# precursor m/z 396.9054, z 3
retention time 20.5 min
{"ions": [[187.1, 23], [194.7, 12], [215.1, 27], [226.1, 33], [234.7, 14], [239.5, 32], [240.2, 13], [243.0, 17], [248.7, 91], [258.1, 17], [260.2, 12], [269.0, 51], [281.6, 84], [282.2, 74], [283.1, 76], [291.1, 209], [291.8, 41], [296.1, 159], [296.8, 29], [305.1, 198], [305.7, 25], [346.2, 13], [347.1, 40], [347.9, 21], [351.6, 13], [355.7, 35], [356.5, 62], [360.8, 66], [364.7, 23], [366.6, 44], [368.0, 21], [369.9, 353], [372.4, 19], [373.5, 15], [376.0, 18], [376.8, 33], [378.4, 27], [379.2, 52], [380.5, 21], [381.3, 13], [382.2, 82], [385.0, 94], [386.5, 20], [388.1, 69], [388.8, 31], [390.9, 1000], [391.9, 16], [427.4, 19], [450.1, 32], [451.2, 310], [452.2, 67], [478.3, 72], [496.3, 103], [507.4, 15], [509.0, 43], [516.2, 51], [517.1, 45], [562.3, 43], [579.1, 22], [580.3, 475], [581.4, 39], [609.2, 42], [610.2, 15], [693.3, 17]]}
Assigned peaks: 451.2: y1 +K(tmtpro), 580.3: y2 +E, 291.1: y2²⁺, 496.3: b4, 248.7: b4²⁺, 609.2: b5 +L, 305.1: b5²⁺, 369.9: b6²⁺ +E, 562.3: y2-H2O, 296.1: b5-H2O²⁺, 390.9: prec-H2O³⁺, 452.2: y1 iso1, 581.4: y2 iso1, 610.2: b5 iso1
Candidates: {"TRHTLEK(tmtpro)": "85%", "another sequence or form": "15%"}
Mods: a TMTpro tag on K7
Elemental formula: C45[13C]7H90N14[15N]2O15
Calculated monoisotopic mass: 1187.6947 Da
Error: -0.3 ppm
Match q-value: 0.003
Protein: Caveolae-associated protein 1 (CAVIN1, Q6NZI2)
Position in protein: 266-272
Organism: Homo sapiens
Residues the ladder does not order: T1-T4

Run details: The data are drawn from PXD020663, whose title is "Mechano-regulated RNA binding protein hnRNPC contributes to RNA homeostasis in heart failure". Sample species: Homo sapiens. The study asks how extracellular matrix remodelling in heart failure changes the RNA-binding protein hnRNPC, its localisation to the sarcomeric Z-disk, and alternative splicing. The proteomics part uses hnRNPC immunoprecipitation and TMT-labelled quantitative proteomics. The proteins were cleaved with trypsin. The instrument was Orbitrap Fusion Lumos, and the fragmentation method was CID. MS2 resolution: low (0.5 m/z tolerance).